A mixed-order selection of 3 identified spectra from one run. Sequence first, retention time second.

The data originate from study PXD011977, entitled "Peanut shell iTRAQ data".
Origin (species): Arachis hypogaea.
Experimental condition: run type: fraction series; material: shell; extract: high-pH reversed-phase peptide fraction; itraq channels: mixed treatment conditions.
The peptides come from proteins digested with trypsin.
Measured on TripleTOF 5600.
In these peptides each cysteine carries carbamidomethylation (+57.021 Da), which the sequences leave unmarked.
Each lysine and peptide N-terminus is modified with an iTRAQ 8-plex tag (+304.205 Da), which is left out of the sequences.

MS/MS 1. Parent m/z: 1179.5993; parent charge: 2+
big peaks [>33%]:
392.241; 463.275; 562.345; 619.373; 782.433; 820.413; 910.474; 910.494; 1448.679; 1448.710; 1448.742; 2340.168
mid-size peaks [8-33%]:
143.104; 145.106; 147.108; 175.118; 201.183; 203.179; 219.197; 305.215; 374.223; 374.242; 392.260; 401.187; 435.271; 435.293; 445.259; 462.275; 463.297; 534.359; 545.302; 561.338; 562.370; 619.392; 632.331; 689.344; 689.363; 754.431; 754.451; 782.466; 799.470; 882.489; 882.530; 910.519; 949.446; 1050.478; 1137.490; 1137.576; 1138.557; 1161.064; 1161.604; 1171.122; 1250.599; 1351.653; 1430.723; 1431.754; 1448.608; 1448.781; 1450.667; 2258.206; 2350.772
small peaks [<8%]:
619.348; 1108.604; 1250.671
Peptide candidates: {"SAVGYQPTLSTEMGSLQER": "99%"}
What each peak is: y(1) = 175.118, cleaved tag = 305.215, b(1) = 392.241, a(2) = 435.293, b(2) = 463.275, a(3) = 534.359, y(4) = 545.302, b(3) = 562.345, b(4) = 619.373, y(5) = 632.331, y(6) = 689.363, b(5) = 782.433, y(7) = 820.413, b(6) = 910.494, y(8) = 949.446, y(9) = 1050.478, b(8) = 1108.604, y(11) = 1250.599, y(12) = 1351.653, y(13) = 1448.710
Retention time: 24.5 min

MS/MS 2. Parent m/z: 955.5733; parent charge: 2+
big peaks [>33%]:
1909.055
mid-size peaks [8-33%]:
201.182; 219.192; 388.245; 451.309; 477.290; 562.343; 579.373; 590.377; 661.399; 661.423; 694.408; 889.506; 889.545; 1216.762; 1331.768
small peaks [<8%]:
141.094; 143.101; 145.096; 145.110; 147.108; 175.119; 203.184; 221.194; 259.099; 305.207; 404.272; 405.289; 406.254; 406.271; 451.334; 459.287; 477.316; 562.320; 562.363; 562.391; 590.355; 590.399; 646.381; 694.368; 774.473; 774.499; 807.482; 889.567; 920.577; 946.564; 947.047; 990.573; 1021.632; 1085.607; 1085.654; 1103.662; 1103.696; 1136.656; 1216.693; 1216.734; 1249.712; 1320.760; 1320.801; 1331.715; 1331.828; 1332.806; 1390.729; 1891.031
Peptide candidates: {"TAIAIDTILN(+0.98)QK": "99%"}
What each peak is: b(1) = 406.254, b(2)-H2O = 459.287, b(2) = 477.290, y(2)-NH3 = 562.343, a(3) = 562.391, y(2) = 579.373, b(3) = 590.377, b(4) = 661.423, y(3) = 694.408, b(5) = 774.499, y(4) = 807.482, b(6) = 889.545, y(5) = 920.577, prec-H2O^2 = 946.564, prec-NH3^2 = 947.047, b(7) = 990.573, y(6) = 1021.632, b(8)-H2O = 1085.654, b(8) = 1103.662, y(7) = 1136.656, b(9) = 1216.734, y(8) = 1249.712, y(9) = 1320.760, b(10) = 1331.768
Retention time: 31.6 min

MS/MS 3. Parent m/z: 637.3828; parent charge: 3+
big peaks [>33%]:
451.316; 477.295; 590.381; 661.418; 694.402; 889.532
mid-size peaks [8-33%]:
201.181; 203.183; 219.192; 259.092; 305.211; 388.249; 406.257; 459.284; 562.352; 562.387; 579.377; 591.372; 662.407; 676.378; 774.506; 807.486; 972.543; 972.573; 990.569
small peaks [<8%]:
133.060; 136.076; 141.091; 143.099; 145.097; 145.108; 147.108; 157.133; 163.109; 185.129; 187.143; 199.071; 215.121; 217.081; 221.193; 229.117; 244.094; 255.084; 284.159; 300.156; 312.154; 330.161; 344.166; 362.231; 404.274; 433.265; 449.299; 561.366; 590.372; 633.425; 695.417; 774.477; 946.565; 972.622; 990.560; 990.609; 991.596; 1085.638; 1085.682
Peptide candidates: {"TAIAIDTILN(+0.98)QK": "99%"}
What each peak is: int. AI-CO = 157.133, int. AI = 185.129, int. DT-H2O = 199.071, int. DT = 217.081, int. ID = 229.117, int. N(+0.98)Q = 244.094, int. AID = 300.156, cleaved tag = 305.211, b(1) = 406.257, a(2) = 449.299, y(1) = 451.316, b(2)-H2O = 459.284, b(2) = 477.295, y(2)-H2O = 561.366, y(2)-NH3 = 562.352, a(3) = 562.387, y(2) = 579.377, b(3) = 590.381, a(4) = 633.425, b(4) = 661.418, y(3) = 694.402, b(5) = 774.506, y(4) = 807.486, b(6) = 889.532, b(7)-H2O = 972.573, b(7) = 990.569, b(8)-H2O = 1085.638
Retention time: 31.4 min